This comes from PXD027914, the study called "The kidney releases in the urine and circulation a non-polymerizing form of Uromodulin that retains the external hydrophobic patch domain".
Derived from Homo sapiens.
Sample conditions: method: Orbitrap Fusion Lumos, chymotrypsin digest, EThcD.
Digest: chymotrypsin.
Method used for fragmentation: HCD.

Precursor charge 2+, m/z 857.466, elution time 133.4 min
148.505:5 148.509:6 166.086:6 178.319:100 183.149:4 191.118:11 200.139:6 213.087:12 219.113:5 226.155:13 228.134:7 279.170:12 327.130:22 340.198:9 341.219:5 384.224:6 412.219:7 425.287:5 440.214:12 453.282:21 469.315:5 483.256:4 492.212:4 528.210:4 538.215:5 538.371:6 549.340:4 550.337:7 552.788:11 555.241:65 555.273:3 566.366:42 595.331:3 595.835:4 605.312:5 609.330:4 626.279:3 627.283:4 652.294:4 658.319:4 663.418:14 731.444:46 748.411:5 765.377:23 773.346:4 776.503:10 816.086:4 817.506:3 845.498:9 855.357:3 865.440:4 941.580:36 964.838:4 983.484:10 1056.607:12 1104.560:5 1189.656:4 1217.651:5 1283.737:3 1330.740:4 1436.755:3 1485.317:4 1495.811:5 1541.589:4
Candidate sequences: {"FAPDNLDPIPKNILF": "near certain"}
Formula: C82H124N18O22 | Calculated mass: 1712.9138 Da | Share of listed intensity explained: 54% | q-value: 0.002 | Protein match: Inter-alpha-trypsin inhibitor heavy chain H2 (ITIH2, P19823) | Position in protein: 299-313 | Organism: Homo sapiens | Neutral mass: 1712.917 Da | Residues whose order the peaks leave open: F1-A2, P3-D4, N5-L6, P8-I9, P10-I13
Interpreted peaks:
* 166.09 = y1
* 191.12 = a2
* 219.11 = b2
* 279.17 = y2
* 327.13 = int PDN
* 340.20 = int PKN
* 341.22 = int NIL
* 440.21 = int PDNL
* 453.28 = int IPKN
* 469.32 = int KNIL
* 528.21 = b5-NH3
* 550.34 = int PIPKN
* 555.24 = int PDNLD
* 566.37 = int PKNIL
* 652.29 = int PDNLDP
* 658.32 = b6
* 663.42 = int PIPKNI
* 731.44 = y6
* 748.41 = y13++
* 773.35 = b7
* 941.58 = y8
* 983.48 = b9
* 1056.61 = y9
* 1283.74 = y11
* 1495.81 = y13